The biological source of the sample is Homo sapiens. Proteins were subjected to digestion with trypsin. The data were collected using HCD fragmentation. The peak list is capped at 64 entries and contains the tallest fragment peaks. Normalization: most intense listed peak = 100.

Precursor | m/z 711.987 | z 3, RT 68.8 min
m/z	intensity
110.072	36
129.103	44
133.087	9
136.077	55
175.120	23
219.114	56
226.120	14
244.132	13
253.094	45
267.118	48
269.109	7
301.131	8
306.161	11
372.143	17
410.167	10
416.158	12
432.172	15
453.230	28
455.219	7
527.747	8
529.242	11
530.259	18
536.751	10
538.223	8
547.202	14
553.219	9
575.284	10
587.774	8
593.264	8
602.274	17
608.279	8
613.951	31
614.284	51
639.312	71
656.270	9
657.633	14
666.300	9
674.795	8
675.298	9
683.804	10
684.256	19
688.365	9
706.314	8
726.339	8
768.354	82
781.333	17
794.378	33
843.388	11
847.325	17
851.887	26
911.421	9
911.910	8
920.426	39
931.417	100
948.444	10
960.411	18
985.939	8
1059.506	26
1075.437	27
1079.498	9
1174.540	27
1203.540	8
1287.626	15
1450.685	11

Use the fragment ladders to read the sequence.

Precursor neutral mass is 2132.939 Da (m/z 711.987, charge state 3+).

y ladder, read from the C-terminal end, beginning with water plus a proton (19.018):
y1 175.120: +156.102 = R
y2 306.161: +131.041 = M
y3 453.230: +147.069 = F
y4 639.312: +186.082 = W
y5 768.354: +129.042 = E
y6 931.417: +163.063 = Y
y7 1059.506: +128.089 = K
y8 1174.540: +115.034 = D
y9 1287.626: +113.086 = L/I
y10 1450.685: +163.059 = Y
Gap from the last y ion to MH+: 683.26 = a stretch of undetermined residues

The b ladder begins at 1.007 (a proton) and is read from the N-terminus:
b? 432.172: +431.165 = a stretch of undetermined residues
b? 547.202: +115.030 = D
b? 684.256: +137.054 = H
b? 847.325: +163.069 = Y
b? 960.411: +113.086 = L/I
b? 1075.437: +115.026 = D
b? 1203.540: +128.103 = K

The steps fix [431.165 Da]DHYLDKYEWFMR, where a mass stands for residues that they leave open. Each L may be isoleucine.

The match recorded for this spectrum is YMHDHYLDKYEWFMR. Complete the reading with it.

431.165: YMH, 431.163 by calculation
Its calculated mass is 2132.924 Da, and the precursor gives 2132.939.

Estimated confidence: 99%
Fragment annotation:
immonium H	110.072
immonium Y	136.077
y1	175.120
DK internal	244.132
HD internal	253.094
a2	267.118
MH internal	269.109
HY internal	301.131
y2	306.161
DHY internal	416.158
b3	432.172
y3	453.230
DHYL internal	529.242
y7^2	530.259
b8^2	538.223
b4	547.202
HDHY internal	553.219
y8^2	587.774
b9-18^2	593.264
b9^2	602.274
y13^3	613.951
y13^3 13C	614.284
y4	639.312
y14^3	657.633
b10-18^2	674.795
b10-17^2	675.298
b10^2	683.804
b5	684.256
precursor-17^3	706.314
y5	768.354
y11^2	794.378
y12-17^2	843.388
b6	847.325
y12^2	851.887
y13-18^2	911.421
y13-17^2	911.910
y13^2	920.426
y6	931.417
b7	960.411
y14^2	985.939
y7	1059.506
b8	1075.437
y8	1174.540
b9	1203.540
y9	1287.626
y10	1450.685